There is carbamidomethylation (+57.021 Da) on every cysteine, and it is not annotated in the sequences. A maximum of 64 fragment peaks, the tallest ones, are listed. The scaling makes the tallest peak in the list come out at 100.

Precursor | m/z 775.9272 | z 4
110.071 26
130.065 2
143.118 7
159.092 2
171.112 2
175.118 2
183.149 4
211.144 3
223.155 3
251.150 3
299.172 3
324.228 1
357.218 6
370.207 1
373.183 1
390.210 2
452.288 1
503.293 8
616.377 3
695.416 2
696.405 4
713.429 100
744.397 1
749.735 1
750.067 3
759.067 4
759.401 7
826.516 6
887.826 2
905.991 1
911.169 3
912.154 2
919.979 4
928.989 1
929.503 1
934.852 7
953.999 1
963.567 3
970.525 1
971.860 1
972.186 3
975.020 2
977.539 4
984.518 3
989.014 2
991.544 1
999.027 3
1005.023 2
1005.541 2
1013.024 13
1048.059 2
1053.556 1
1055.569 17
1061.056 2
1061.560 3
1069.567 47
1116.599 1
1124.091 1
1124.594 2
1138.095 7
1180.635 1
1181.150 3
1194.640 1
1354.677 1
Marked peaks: 175.118 (y1 +R), 390.210 (y3 +QS), 503.293 (y4 +L), 616.377 (y5 +I), 713.429 (y6 +P), 357.218 (y6²⁺), 826.516 (y7 +I), 963.567 (y8 +H), 911.169 (y23³⁺), 934.852 (y24³⁺ +A), 977.539 (y25³⁺ +Q), 171.112 (b2 +GL), 299.172 (b3 +Q), 370.207 (b4 +A), 1354.677 (b12), 919.979 (b17²⁺), 1013.024 (b18²⁺ +W), 1069.567 (b19²⁺ +L), 1138.095 (b20²⁺ +H), 759.067 (b20³⁺), 1194.640 (b21²⁺ +I), 373.183 (y3-NH3), 695.416 (y6-H2O), 696.405 (y6-NH3), 1061.056 (b19-NH3²⁺), 143.118 (a2), 183.149 (int. IP-CO), 211.144 (int. IP), 223.155 (int. LH-CO), 251.150 (int. LH), 324.228 (int. IPI), 452.288 (int. PILQ), 110.071 (immonium H), 159.092 (immonium W), 759.401 (b20³⁺ 13C), 1061.560 (b19-NH3²⁺ 13C)
Best hit: GLQAAVQQWRSEGRTAVWLHIPILQSR
Est. probability: 99%
Runners-up: -
Mods: none
Precursor error: -1.5 ppm
Observed mass: 3099.680 Da

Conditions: The sample was taken from Homo sapiens. Protease: trypsin. Fragmentation | HCD.